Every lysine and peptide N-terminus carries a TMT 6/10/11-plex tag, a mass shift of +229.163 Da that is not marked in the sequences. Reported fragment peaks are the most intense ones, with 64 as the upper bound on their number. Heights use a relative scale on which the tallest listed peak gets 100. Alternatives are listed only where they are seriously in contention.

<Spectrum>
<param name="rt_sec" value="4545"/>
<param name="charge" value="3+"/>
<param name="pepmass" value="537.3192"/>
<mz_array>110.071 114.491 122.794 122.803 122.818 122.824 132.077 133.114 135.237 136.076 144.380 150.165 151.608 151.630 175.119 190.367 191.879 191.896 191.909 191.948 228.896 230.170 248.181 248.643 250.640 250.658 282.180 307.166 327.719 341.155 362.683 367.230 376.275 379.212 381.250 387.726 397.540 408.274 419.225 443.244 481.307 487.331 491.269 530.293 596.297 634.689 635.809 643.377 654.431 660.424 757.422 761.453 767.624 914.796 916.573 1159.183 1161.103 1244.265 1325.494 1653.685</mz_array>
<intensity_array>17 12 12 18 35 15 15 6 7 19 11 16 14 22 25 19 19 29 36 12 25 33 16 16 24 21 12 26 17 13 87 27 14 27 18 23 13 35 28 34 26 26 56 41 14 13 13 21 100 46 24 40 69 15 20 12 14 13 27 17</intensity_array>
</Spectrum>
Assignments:
y1 +R	175.119
y6	654.431
y6++	327.719
b1 +H	367.230
b2 +Y	530.293
b3 +L	643.377
b4 +N	757.422
b4++	379.212
b5++ +Q	443.244
internal-API	282.180
internal-PIAV	381.250
imm H	110.071
imm Y	136.076
tag ion	230.170
Proposed peptides:
1. HYLNQAPIAVVR (very strong, 99%)
Modified residues: only the fixed ones
Bond coverage: 7 of 11
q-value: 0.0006
Order taken from the database: P7-V11

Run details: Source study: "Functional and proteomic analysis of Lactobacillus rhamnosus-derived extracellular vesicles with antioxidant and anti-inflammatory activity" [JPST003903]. The sample analysed here came from Lacticaseibacillus rhamnosus. The study compares the proteomes of naturally secreted extracellular vesicles (EVs) and artificially generated cell-derived vesicles (CDVs) from a water kefir isolate of Lactobacillus rhamnosus. The vesicle types were also compared in antioxidant and anti-inflammatory cell assays. Six samples were TMT 6-plex labelled and pooled into one LC-MS/MS run. The digestion used trypsin. Fragmentation was done with HCD.